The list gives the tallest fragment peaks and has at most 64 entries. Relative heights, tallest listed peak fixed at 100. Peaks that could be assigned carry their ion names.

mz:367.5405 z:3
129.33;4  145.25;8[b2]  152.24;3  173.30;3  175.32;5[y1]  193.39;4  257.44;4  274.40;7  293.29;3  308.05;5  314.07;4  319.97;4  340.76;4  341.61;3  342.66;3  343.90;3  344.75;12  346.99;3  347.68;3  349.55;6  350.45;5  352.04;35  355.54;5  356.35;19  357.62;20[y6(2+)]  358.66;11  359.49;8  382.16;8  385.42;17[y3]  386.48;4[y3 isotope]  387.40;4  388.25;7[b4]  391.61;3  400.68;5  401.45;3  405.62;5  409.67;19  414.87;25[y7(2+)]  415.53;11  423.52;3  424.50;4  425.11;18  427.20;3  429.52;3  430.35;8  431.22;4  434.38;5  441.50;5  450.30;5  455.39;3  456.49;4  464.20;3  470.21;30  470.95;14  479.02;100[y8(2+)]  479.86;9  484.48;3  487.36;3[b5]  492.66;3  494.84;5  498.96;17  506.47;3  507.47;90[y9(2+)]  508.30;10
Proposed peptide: SGQDVTKPIR
Confidence in the match: 0.99
Other candidates: none
Mods: none
Error: +1.0 ppm
Explained intensity: 43%
Cleavages seen: 7 of 9
Source protein: von Willebrand factor A domain-containing protein 7 (A0A8W8N557)
Neutral mass: 1099.600 Da
Stretches of unproven order: T6-K7, P8-I9

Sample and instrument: This sample is of Magallana gigas origin. Conditions of this sample: material: gill mitochondria; extract: phosphoprotein-enriched mitochondrial proteins. Proteins were proteolysed with trypsin. Expect fragment mass errors of up to 0.5 m/z.